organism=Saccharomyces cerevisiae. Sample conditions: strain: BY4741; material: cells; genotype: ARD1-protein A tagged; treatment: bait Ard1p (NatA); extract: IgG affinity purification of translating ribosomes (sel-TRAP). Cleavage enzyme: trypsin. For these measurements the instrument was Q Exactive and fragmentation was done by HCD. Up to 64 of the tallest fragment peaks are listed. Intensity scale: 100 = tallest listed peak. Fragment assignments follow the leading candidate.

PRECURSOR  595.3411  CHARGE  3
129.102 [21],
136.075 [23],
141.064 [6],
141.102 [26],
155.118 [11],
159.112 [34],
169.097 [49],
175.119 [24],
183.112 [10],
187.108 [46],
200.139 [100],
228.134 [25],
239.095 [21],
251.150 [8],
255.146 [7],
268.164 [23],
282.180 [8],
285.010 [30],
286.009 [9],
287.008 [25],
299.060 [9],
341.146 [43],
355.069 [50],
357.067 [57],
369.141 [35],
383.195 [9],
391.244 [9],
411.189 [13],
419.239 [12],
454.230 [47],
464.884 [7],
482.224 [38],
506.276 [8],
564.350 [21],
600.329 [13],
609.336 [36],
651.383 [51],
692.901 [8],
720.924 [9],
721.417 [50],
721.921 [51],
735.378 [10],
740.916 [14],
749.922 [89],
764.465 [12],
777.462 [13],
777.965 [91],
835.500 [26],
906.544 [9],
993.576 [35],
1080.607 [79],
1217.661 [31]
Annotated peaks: 749.922 = y14(2+), 1080.607 = y10, 651.383 = y5, 169.097 = b2-H2O, 187.108 = b2, 609.336 = y11(2+), 993.576 = y9, 159.112 = a2, 1217.661 = y11, 835.500 = y7, 175.119 = y1, 136.075 = Imm-Y, 268.164 = b3-H2O, 564.350 = y4, 740.916 = y14-H2O(2+), 600.329 = y11-H2O(2+), 764.465 = y6, 419.239 = internal PALH, 906.544 = y8, 251.150 = internal LH, 282.180 = internal PAL
Potential peptides:
* VSVPALHSSAALSYLLR (0.99)
PTMs: none
Formula: C81H134N22O23
Error: +1.3 ppm
Share of listed intensity explained: 43%
Cleavages seen: 11 of 16
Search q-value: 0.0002
Protein match: Essential nuclear protein 1 (ENP1, P38333)
Protein positions: 345-361
Protein's organism: Saccharomyces cerevisiae
Order taken from the database: V1-S2, P4-L6, Y14-L16